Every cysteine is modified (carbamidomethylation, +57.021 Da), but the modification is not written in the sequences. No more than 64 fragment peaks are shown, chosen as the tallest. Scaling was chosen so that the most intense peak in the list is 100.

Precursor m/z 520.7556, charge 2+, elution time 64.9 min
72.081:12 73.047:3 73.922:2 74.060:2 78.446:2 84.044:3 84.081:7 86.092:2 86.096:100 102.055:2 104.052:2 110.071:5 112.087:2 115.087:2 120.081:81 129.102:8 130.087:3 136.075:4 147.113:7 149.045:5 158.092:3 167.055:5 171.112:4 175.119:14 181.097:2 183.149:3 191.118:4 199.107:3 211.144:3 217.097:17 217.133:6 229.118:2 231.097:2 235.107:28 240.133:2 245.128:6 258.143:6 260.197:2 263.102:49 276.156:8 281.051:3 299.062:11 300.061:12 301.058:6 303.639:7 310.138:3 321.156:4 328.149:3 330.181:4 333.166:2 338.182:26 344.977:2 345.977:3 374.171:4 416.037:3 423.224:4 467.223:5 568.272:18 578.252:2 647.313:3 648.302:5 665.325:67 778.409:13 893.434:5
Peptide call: FDLPTEYR - 99%
Mods: none
Elemental formula: C48H69N11O15
Backbone bonds with an ion: 7 of 7
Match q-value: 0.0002
Neutral mass: 1039.497 Da
Assignments: 175.119 = y1 | 338.182 = y2 | 467.223 = y3 | 568.272 = y4 | 665.325 = y5 | 333.166 = y5++ | 778.409 = y6 | 893.434 = y7 | 263.102 = b2 | 158.092 = y1-NH3 | 321.156 = y2-NH3 | 647.313 = y5-H2O | 648.302 = y5-NH3 | 235.107 = a2 | 171.112 = internal PT-CO | 181.097 = internal PT-H2O | 183.149 = internal LP-CO | 199.107 = internal PT | 211.144 = internal LP | 229.118 = internal DL | 231.097 = internal TE | 310.138 = internal PTE-H2O | 328.149 = internal PTE | 74.060 = imm T | 84.044 = imm E-H2O | 86.096 = imm L/I | 102.055 = imm E | 112.087 = imm R-NH3 | 120.081 = imm F | 136.075 = imm Y

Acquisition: The study's record names Caenorhabditis elegans and Homo sapiens. The protease used was trypsin. Instrument: Q Exactive HF; fragmentation: HCD.